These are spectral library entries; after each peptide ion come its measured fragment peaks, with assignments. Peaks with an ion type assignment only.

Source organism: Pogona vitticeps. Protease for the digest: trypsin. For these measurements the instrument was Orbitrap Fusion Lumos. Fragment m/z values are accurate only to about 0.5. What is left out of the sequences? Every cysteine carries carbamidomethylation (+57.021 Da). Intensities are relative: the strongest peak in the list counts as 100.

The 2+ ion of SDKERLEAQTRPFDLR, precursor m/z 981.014
1786.99(1) [b15]
1673.81(16) [b14]
1656.80(7) [b14-17]
1558.83(2) [b13]
1314.68(2) [b11]
1103.65(3) [y9]
972.31(100) [parent-18(2+)]
929.64(3) [b8]
894.31(8) [b15(2+)]
880.24(26) [y14(2+)]
871.31(10) [y14-18(2+)]
858.57(5) [b7]
837.43(4) [b14(2+)]
751.62(4) [y12(2+)]
647.41(2) [y5]
288.26(13) [y2]
Match confidence: very high

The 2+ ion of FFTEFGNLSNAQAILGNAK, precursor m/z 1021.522
1747.86(13) [y17]
1646.87(14) [y16]
1517.81(48) [y15]
1500.80(11) [y15-17]
1370.74(85) [y14]
1353.71(16) [y14-17]
1313.72(28) [y13]
1296.70(7) [y13-17]
1228.61(7) [b11]
1210.61(7) [b11-18]
1199.71(38) [y12]
1181.71(6) [y12-18]
1086.60(100) [y11]
1069.64(10) [y11-17]
1026.50(5) [b9-17]
999.62(35) [y10]
982.57(10) [y10-17]
956.54(12) [b8]
939.48(9) [b8-17]
885.59(26) [y9]
865.47(5) [y17-18(2+)]
843.42(7) [b7]
826.42(8) [b7-17]
814.55(19) [y8]
798.40(5) [y8-17 iso1]
797.50(14) [y8-17]
711.44(5) [b6-18]
686.52(29) [y7]
654.40(6) [b5-18]
644.37(10) [a5]
615.48(25) [y6]
525.31(12) [b4]
507.29(13) [b4-18]
502.42(50) [y5]
497.34(9) [a4]
485.32(5) [y5-17]
396.26(12) [b3]
389.34(37) [y4]
378.25(24) [b3-18]
332.29(7) [y3]
295.22(19) [b2]
267.18(20) [a2]
218.27(6) [y2]
Match confidence: very high

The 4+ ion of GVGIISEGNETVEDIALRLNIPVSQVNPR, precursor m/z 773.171
1400.71(18) [b14]
1217.87(12) [y22(2+)]
1138.68(10) [b12-18]
1132.32(10) [y20(2+)]
1097.83(21) [b21(2+)]
1088.80(14) [b21-18(2+)]
1067.79(30) [y19(2+)]
1057.58(20) [b11]
1017.32(33) [y18(2+)]
967.70(96) [y17(2+)]
958.68(15) [y17-18(2+)]
903.20(47) [y16(2+)]
896.52(100) [y8]
845.76(25) [y15(2+)]
800.55(10) [y7 iso1]
799.43(24) [y7]
789.20(47) [y14(2+)]
753.55(19) [y13(2+)]
700.44(68) [y6]
696.91(15) [y12(2+)]
613.34(14) [y5]
485.35(15) [y4]
448.90(38) [y8(2+)]
440.27(19) [b5]
412.35(10) [a5]
386.24(9) [y3]
327.27(16) [b4]
299.25(12) [a4]
Match confidence: very high

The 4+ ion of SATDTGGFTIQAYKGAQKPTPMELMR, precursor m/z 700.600
1358.66(9) [y12]
1162.83(35) [y21(2+)]
1134.32(10) [y20(2+)]
1032.31(43) [y18(2+)]
981.41(47) [y17(2+)]
974.52(91) [y8]
925.19(72) [y16(2+)]
916.22(25) [y16-18(2+)]
881.34(39) [y24(3+)]
861.03(58) [y15(2+)]
825.51(26) [y14(2+)]
820.43(10) [b9-18]
809.25(62) [y22(3+)]
775.61(100) [y21(3+)]
756.46(26) [y20(3+)]
744.25(19) [y13(2+)]
696.44(49) [parent-18(4+)]
688.36(32) [y18(3+)]
651.63(10) [y11(2+)]
617.04(7) [y16(3+)]
487.84(10) [y8(2+)]
458.18(8) [b5-18]
388.80(9) [y6(2+)]
357.17(8) [b4-18]
260.24(8) [b3]
159.11(16) [b2]
Match confidence: very high

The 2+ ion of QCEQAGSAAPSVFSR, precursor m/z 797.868
1306.67(35) [y13]
1288.64(5) [y13-18]
1177.64(31) [y12]
1160.63(10) [y12-17]
1059.51(4) [a11]
1049.60(62) [y11]
1031.61(6) [y11-18]
978.50(100) [y10]
960.45(7) [y10-18]
921.52(24) [y9]
903.30(5) [b9]
834.49(26) [y8]
814.38(5) [b8-18]
789.11(84) [parent-18(2+)]
763.46(33) [y7]
692.45(59) [y6]
675.42(7) [y6-17]
657.29(8) [b6-17]
600.33(18) [b5-17]
599.25(5) [b5-18]
595.29(4) [y5]
546.27(5) [b4]
528.27(13) [b4-18]
418.20(13) [b3]
409.26(9) [y3]
401.21(11) [b3-17]
400.20(6) [b3-18]
289.12(7) [b2]
272.11(11) [b2-17]
262.21(4) [y2]
244.11(4) [y2-18]
Match confidence: very high